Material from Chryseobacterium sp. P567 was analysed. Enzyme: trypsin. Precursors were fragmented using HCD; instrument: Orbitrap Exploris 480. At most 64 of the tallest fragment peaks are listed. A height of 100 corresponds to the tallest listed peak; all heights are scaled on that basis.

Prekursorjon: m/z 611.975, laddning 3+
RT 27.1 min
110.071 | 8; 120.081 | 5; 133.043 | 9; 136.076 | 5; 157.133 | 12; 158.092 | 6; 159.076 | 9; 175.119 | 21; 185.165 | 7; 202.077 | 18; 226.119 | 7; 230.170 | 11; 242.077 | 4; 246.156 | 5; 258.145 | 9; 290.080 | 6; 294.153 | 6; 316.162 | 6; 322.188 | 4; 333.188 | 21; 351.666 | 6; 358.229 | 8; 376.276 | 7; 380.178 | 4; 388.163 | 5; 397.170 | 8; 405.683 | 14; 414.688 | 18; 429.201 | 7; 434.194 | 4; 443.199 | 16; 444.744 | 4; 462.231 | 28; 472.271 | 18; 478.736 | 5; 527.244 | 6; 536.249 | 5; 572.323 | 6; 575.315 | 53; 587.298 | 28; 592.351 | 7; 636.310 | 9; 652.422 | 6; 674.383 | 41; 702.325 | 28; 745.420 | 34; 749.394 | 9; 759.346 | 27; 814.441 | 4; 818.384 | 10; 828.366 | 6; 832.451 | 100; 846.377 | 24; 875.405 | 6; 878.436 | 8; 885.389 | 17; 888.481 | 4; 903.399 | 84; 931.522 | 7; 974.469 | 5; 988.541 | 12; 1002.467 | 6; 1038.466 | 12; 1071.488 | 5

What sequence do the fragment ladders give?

For the precursor at m/z 611.975 in charge state 3+, the neutral mass is 1832.903 Da.

From the C-terminus, the y series, with water plus one proton (19.018) as its origin:
y1 175.119: +156.101 = R
y2 246.156: +71.037 = A
y3 333.188: +87.032 = S
y4 462.231: +129.043 = E
y5 575.315: +113.084 = L/I
y6 674.383: +99.068 = V
y7 745.420: +71.037 = A
y8 832.451: +87.031 = S
y9 931.522: +99.071 = V
y10 988.541: +57.019 = G
Intact peptide (MH+) less the final y ion: 845.37 = an unassigned stretch

b ions in order from the N-terminus, measured from a proton (1.007):
b ion 358.229: +357.222 = a mass that would fit Q, or A + G, after taking off the terminal +229.16
b ion 472.271: +114.042 = N
b ion 587.298: +115.027 = D
b ion 702.325: +115.027 = D
b ion 759.346: +57.021 = G
b ion 846.377: +87.031 = S
b ion 903.399: +57.022 = G
b ion 1002.467: +99.068 = V

These singly charged ions give only part of the sequence: [357.222]NDDGSGVSAVLESAR. Each L may be isoleucine.

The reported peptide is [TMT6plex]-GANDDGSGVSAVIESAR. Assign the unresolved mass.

357.222 = [TMT6plex]-GA (calculated 357.222)
The whole peptide comes to 1832.907 Da, against 1832.903 measured.

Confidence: very high
Annotated peaks:
- y1-17, 158.092
- internal SA, 159.076
- y1, 175.119
- tag ion, 230.170
- y2, 246.156
- internal VSA, 258.145
- y3-17, 316.162
- y3, 333.188
- b2, 358.229
- y4, 462.231
- b3, 472.271
- y5, 575.315
- b4, 587.298
- y6, 674.383
- b5, 702.325
- y7, 745.420
- b6, 759.346
- y8-18, 814.441
- a7, 818.384
- b7-18, 828.366
- y8, 832.451
- b7, 846.377
- a8, 875.405
- b8-18, 885.389
- b8, 903.399
- y9, 931.522
- a9, 974.469
- y10, 988.541
- b9, 1002.467
- b10-18, 1071.488